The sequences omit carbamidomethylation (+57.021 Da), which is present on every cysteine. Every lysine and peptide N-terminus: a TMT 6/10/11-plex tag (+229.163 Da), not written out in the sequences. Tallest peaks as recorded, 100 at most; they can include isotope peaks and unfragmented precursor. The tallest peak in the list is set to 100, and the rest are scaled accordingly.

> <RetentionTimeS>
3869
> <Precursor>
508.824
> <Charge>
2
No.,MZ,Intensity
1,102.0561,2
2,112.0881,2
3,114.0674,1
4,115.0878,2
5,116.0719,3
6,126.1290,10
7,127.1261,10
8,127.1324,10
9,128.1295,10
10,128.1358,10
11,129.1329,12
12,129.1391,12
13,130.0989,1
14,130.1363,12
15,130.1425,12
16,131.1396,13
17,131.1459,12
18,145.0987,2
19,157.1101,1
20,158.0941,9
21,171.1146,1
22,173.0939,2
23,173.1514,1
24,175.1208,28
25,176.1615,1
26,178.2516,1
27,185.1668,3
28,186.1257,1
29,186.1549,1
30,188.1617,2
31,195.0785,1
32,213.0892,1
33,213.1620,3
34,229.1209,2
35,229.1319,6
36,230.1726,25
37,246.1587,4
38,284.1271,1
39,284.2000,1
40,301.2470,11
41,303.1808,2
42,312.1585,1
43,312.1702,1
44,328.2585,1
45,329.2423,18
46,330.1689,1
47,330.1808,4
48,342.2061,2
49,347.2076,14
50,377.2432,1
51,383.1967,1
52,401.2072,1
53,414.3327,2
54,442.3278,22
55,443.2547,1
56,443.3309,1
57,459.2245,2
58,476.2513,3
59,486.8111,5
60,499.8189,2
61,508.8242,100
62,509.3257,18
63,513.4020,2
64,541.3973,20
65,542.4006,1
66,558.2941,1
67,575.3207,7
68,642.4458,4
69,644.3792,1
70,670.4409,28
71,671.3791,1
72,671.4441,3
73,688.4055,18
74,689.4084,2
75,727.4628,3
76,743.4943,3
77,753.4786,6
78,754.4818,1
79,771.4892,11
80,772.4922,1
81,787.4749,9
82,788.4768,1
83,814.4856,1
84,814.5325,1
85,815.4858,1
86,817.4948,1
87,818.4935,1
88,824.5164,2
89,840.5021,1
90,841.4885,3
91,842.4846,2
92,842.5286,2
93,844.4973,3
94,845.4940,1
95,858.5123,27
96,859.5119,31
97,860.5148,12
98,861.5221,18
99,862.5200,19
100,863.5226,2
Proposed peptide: VIVETAR
Estimated probability: 99%
Lower-ranked matches: n/a
Explained intensity: 76% | Bond coverage: 6 of 6 | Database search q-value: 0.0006 | Protein match: PSP1 domain protein (Dhaf_0062, B8FY26) | Residues: 31-37 | Observed mass: 1015.633 Da
Annotated peaks: 102.0561 -> E immonium; 112.0881 -> R-17 immonium; 126.1290 -> reporter; 127.1261 -> reporter; 127.1324 -> reporter; 128.1295 -> reporter; 128.1358 -> reporter; 129.1329 -> reporter; 129.1391 -> reporter; 130.1363 -> reporter; 130.1425 -> reporter; 131.1396 -> reporter; 131.1459 -> reporter; 145.0987 -> TA-28 internal; 157.1101 -> y1-18; 158.0941 -> y1-17; 173.0939 -> TA internal; 175.1208 -> y1; 185.1668 -> IV-28 internal; 213.1620 -> IV internal; 229.1209 -> VE internal; 229.1319 -> y2-17; 230.1726 -> whole tag; 246.1587 -> y2; 301.2470 -> a1; 312.1585 -> VET-18 internal; 329.2423 -> b1; 330.1689 -> VET internal; 330.1808 -> y3-17; 342.2061 -> IVE internal; 347.2076 -> y3; 401.2072 -> VETA internal; 414.3327 -> a2; 442.3278 -> b2; 443.2547 -> IVET internal; 443.3309 -> b2+i; 459.2245 -> y4-17; 476.2513 -> y4; 499.8189 -> p-18^2; 508.8242 -> p^2; 509.3257 -> p^2+i; 513.4020 -> a3; 541.3973 -> b3; 542.4006 -> b3+i; 558.2941 -> y5-17; 575.3207 -> y5; 642.4458 -> a4; 670.4409 -> b4; 671.3791 -> y6-17; 671.4441 -> b4+i; 688.4055 -> y6; 689.4084 -> y6+i; 743.4943 -> a5; 753.4786 -> b5-18; 754.4818 -> b5-18+i; 771.4892 -> b5; 772.4922 -> b5+i; 814.5325 -> a6; 824.5164 -> b6-18; 842.5286 -> b6

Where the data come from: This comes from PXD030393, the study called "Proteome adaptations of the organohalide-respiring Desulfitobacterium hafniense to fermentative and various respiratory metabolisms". Sample: Desulfitobacterium hafniense DCB-2. Sample conditions: strain: DCB-2; material: cells; extract: OFF-Gel peptide fraction; fraction: 06. Proteolysis was carried out with trypsin. Instrument and fragmentation method: Orbitrap Fusion Lumos, HCD.